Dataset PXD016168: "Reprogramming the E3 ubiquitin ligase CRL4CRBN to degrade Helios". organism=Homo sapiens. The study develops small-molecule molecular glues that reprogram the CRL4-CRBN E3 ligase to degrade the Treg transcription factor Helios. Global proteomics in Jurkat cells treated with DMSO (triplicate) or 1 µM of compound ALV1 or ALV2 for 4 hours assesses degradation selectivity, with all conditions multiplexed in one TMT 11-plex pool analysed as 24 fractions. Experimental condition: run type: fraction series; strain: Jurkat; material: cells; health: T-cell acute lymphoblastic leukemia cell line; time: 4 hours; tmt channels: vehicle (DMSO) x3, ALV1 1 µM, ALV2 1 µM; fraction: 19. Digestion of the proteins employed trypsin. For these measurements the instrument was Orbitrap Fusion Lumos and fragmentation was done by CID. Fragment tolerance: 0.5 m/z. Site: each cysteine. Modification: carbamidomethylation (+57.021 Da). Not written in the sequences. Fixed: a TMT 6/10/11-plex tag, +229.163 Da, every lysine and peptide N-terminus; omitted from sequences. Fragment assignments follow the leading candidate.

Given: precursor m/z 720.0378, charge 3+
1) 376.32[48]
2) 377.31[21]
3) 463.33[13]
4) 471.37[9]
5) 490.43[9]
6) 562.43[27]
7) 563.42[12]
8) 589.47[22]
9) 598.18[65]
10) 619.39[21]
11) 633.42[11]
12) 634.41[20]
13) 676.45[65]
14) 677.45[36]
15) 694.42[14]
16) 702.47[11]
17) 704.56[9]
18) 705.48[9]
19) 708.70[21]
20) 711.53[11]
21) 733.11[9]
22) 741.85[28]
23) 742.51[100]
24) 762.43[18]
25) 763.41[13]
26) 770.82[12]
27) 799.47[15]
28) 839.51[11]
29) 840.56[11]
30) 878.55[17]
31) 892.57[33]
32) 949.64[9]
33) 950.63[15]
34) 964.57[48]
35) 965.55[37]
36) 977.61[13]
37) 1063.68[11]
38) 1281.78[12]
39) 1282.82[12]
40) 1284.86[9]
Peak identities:
y1: 376.32
y2: 562.43
y3: 619.39
y4: 676.45
y5: 839.51
y9++: 598.18
b2: 471.37
b3: 634.41
b4: 762.43
b6: 964.57
b11++: 741.85
b12++: 770.82
b11-H2O++: 733.11
y2 iso1: 563.42
y4 iso1: 677.45
b6 iso1: 965.55
Sequence: QLYQSDPSGNYGGWK (99%)
Calculated monoisotopic mass: 2157.0897 Da
Mass error: +0.9 ppm
Explained intensity: 52%
Bonds covered: 9 of 14
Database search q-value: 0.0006
Taxon: Homo sapiens
Neutral mass: 2157.092 Da